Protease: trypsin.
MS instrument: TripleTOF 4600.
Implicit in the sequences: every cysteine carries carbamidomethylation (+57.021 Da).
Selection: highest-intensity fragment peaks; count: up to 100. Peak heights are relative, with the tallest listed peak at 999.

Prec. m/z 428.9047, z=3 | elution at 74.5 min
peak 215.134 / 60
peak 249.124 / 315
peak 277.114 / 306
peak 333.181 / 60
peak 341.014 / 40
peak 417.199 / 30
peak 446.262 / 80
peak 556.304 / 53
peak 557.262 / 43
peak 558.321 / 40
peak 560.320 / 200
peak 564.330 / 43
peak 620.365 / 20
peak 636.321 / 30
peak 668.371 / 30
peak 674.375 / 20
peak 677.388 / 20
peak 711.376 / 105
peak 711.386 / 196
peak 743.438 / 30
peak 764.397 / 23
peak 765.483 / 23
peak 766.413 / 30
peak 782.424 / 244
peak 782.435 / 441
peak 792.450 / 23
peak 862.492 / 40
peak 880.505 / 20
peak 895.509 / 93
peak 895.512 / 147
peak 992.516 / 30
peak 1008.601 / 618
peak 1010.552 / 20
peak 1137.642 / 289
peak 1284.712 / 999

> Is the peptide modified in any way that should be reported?
No, nothing to report.

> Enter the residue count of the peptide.
It has 11 residues.

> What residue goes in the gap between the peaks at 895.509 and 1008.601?
With a residue mass of 113.084, leucine or isoleucine (L/I) matches the gap of 113.092.

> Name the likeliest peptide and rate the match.
FELIAHQLGEK (prob. 99%)

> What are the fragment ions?
m/z 333.181: y3
m/z 446.262: y4
m/z 711.376: y6
m/z 782.424: y7
m/z 895.509: y8
m/z 1008.601: y9
m/z 1137.642: y10
m/z 277.114: b2
m/z 711.386: b6
m/z 764.397: y7-18
m/z 560.320: y10-18^2+
m/z 556.304: b5-18
m/z 992.516: b9-17
m/z 249.124: a2
m/z 1284.712: parent

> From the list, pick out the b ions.
b2 and b6.